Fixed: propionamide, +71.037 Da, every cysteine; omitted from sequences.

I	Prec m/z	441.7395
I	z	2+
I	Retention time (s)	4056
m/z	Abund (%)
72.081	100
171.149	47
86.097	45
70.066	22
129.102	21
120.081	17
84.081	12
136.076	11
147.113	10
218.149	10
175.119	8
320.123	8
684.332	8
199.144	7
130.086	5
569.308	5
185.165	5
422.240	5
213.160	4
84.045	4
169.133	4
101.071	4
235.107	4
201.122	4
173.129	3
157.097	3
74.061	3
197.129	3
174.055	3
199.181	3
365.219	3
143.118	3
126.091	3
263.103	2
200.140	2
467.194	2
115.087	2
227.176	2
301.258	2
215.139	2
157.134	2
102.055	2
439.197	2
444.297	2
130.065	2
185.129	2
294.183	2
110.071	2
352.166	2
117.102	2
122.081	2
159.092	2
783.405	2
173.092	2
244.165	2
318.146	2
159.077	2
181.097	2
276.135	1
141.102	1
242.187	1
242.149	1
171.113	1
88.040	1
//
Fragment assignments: 147.113 y1, 218.149 y2, 365.219 y3, 422.240 y4, 569.308 y5, 684.332 y6, 783.405 y7, 199.144 b2, 129.102 y1-H2O, 130.086 y1-NH3, 200.140 y2-H2O, 201.122 y2-NH3, 171.149 a2, 235.107 internal DF-CO, 263.103 internal DF, 276.135 internal GFA, 320.123 internal DFG, 352.166 internal FGF, 467.194 internal DFGF, 72.081 immonium V, 84.081 immonium K-NH3, 88.040 immonium D, 120.081 immonium F
Call: VVDFGFAK
ID confidence: 0.99
Also possible: n/a
Monoisotopic mass: 881.4647 Da
Mass error: -0.3 ppm
Backbone bonds with an ion: 7 of 7
Protein match: cGMP-dependent protein kinase (PANT1444_LOCUS9775, A0A7S0EK06)
Precursor neutral mass: 881.464 Da
Order taken from the database: none

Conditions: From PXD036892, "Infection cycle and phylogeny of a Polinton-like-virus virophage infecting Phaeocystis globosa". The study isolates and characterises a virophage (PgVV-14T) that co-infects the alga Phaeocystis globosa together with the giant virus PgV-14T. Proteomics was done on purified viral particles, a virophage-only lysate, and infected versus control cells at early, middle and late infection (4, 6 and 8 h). Conditions of this sample: method: Q Exactive HF. Proteins were proteolysed with trypsin. MS/MS fragmentation: HCD.